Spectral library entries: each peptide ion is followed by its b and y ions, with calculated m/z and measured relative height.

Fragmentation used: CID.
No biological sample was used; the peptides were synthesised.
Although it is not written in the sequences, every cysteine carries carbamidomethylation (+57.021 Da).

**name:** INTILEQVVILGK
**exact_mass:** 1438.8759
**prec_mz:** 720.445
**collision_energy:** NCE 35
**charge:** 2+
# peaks
204.1343:30 [y2] | 228.1343:80 [b2] | 317.2183:290 [y3] | 329.1819:170 [b3] |
430.3024:430 [y4] | 442.2660:160 [b4] | 443.2738:30 [y8^2+] | 499.8159:10 [y9^2+] |
529.3708:240 [y5] | 555.3501:90 [b5] | 556.3579:30 [y10^2+] | 606.8817:50 [y11^2+] |
628.4392:130 [y6] | 663.9032:20 [y12^2+] | 684.3926:70 [b6] | 756.4978:220 [y7] |
812.4512:40 [b7] | 885.5404:630 [y8] | 911.5197:110 [b8] | 998.6245:1000 [y9] |
1010.5881:280 [b9] | 1111.7085:210 [y10] | 1123.6721:270 [b10] | 1212.7562:260 [y11] |
1236.7562:210 [b11] | 1293.7777:40 [b12] | 1326.7991:20 [y12]
$$$$

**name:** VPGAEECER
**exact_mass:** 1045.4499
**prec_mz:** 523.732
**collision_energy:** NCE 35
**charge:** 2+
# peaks
197.1284:10 [b2] | 464.1922:20 [y3] | 474.1980:1000 [y8^2+] | 593.2348:40 [y4] |
722.2774:50 [y5] | 793.3145:20 [y6] | 850.3359:120 [y7] | 947.3887:20 [y8]
$$$$

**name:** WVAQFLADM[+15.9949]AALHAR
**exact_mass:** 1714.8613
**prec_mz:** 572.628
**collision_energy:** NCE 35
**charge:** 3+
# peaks
286.1550:60 [b2] | 383.2150:20 [y3] | 393.2080:20 [y7^2+] | 486.2400:40 [y9^2+] |
496.2990:20 [y4] | 542.7820:40 [y10^2+] | 616.3162:50 [y11^2+] | 680.3455:120 [y12^2+] |
715.8641:1000 [y13^2+] | 765.3983:120 [y14^2+] | 785.4087:20 [y7]
$$$$

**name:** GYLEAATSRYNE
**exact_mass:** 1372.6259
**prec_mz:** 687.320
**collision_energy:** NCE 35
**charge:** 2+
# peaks
221.0921:40 [b2] | 262.1034:180 [y2] | 334.1761:110 [b3] | 425.1667:300 [y3] |
463.2187:120 [b4] | 475.2405:90 [b9^2+] | 520.7358:40 [y9^2+] | 534.2559:210 [b5] |
556.7722:140 [b10^2+] | 577.2778:220 [y10^2+] | 581.2678:380 [y4] | 605.2930:670 [b6] |
613.7936:470 [b11^2+] | 668.2998:430 [y5] | 706.3406:200 [b7] | 769.3475:640 [y6] |
793.3727:160 [b8] | 840.3846:520 [y7] | 911.4218:410 [y8] | 949.4738:1000 [b9] |
1040.4644:220 [y9] | 1112.5371:800 [b10] | 1153.5483:30 [y10] | 1226.5801:110 [b11]
$$$$